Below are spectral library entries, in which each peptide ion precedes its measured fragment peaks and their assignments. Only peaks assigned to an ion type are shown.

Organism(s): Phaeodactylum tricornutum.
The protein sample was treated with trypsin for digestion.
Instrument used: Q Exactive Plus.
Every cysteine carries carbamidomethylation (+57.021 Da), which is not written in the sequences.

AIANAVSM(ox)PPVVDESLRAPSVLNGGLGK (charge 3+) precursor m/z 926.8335
204.133	9	y2
256.164	6	b3
257.123	19	internal ANA
285.154	5	internal NAV
294.179	6	internal PPV
356.191	6	internal ANAV
370.207	8	b4
393.248	5	internal PPVV
431.259	9	y5
441.244	16	b5
508.274	7	internal PPVVD
545.303	8	y6
658.389	6	y7
749.420	5	y15^2
941.538	6	y10
954.528	13	y19^2
994.050	8	y20-H2O^2
994.545	17	y20-NH3^2
1003.054	100	y20^2
1044.575	5	y21-CH4SO^2
1076.573	7	y21^2
1088.087	14	y22-CH4SO^2
1120.087	16	y22^2
1137.623	6	y23-CH4SO^2
1169.631	6	y23^2
1497.837	6	y15
1612.855	7	y16
1711.920	5	y17
1908.045	6	y19
2005.110	7	y20
Reliability: secure

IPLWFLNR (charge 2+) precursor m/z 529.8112
86.097	91	immonium L/I
112.087	4	immonium R-NH3
120.081	11	immonium F
158.092	4	y1-NH3
159.091	18	immonium W
175.119	18	y1
183.149	90	a2
211.144	53	b2
272.136	6	y2-NH3
272.174	4	internal LW-CO
289.161	4	y2
300.169	5	internal LW
324.228	2	b3
334.154	2	internal WF
359.684	3	y5-NH3^2
368.196	2	y5^2
385.220	4	y3-NH3
397.223	8	internal PLW
402.245	12	y3
447.239	2	internal LWF
473.268	15	y7^2
532.285	3	y4-NH3
544.292	3	internal PLWF
549.313	41	y4
718.363	5	y5-NH3
735.392	100	y5
848.476	48	y6
945.529	23	y7
Reliability: secure

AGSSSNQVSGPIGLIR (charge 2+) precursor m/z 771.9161
129.065	8	b2
143.117	8	internal IG-CO
145.060	6	internal GS
171.112	5	internal IG
175.118	34	y1
198.087	6	b3-H2O
216.097	7	b3
243.108	9	internal NQ
285.118	6	b4-H2O
288.201	7	y2
330.139	4	internal SNQ
458.308	17	y4
504.202	7	b6
615.231	7	b7-NH3
632.258	5	b7
668.439	13	y6
725.463	31	y7
812.495	100	y8
911.564	49	y9
1039.625	15	y10
1153.664	13	y11
1240.701	7	y12
Reliability: secure

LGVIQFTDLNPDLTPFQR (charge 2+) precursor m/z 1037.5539
171.112	10	b2
175.119	18	y1
242.149	27	internal IQ
270.180	62	b3
341.216	6	internal VIQ
355.270	17	a4
364.148	5	internal FTD
383.263	10	b4
389.215	5	internal IQF
398.239	12	internal GVIQ
492.206	6	internal QFTD
511.322	6	b5
530.268	12	y4-NH3
547.297	65	y4
648.346	30	y5
658.392	6	b6
761.429	47	y6
874.461	8	b8
876.450	8	y7
973.509	100	y8
1070.521	6	y9-NH3
1087.550	48	y9
1200.635	31	y10
1315.662	33	y11
1416.708	48	y12
1563.778	57	y13
1673.835	7	y14-H2O
1674.816	18	y14-NH3
1691.838	19	y14
Reliability: secure

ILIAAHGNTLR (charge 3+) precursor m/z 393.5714
86.097	100	immonium L/I
87.056	2	immonium N
110.071	20	immonium H
157.133	4	internal IA-CO
158.092	2	y1-NH3
175.118	11	y1
181.108	2	internal AH-CO
185.128	6	internal IA
199.180	24	a2
209.103	4	internal AH
215.137	2	internal TL
227.174	7	b2
280.139	2	internal AAH
288.202	1	y2
298.212	1	internal LIA
349.189	22	y6^2
384.707	8	y7^2
420.226	10	y8^2
476.769	4	y9^2
503.290	2	y4
560.312	19	y5
697.371	7	y6
768.408	7	y7
839.444	8	y8
Reliability: secure

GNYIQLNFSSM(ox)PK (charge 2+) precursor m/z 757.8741
120.081	26	immonium F
129.102	31	y1-H2O
136.075	100	immonium Y
147.112	11	y1
155.045	8	b2-NH3
172.071	46	b2
242.149	12	internal IQ
244.165	23	y2
250.117	8	internal NY-CO
278.112	8	internal NY
307.139	10	a3
335.134	58	b3
391.199	9	y3
448.218	7	b4
478.233	7	y4
501.268	7	y5-CH4SO
565.264	12	y5
648.333	7	y6-CH4SO
712.330	11	y6
762.375	18	y7-CH4SO
826.373	19	y7
875.459	17	y8-CH4SO
939.459	20	y8
1003.517	19	y9-CH4SO
1050.493	9	y9-NH3
1067.518	19	y9
1116.603	8	y10-CH4SO
Reliability: probable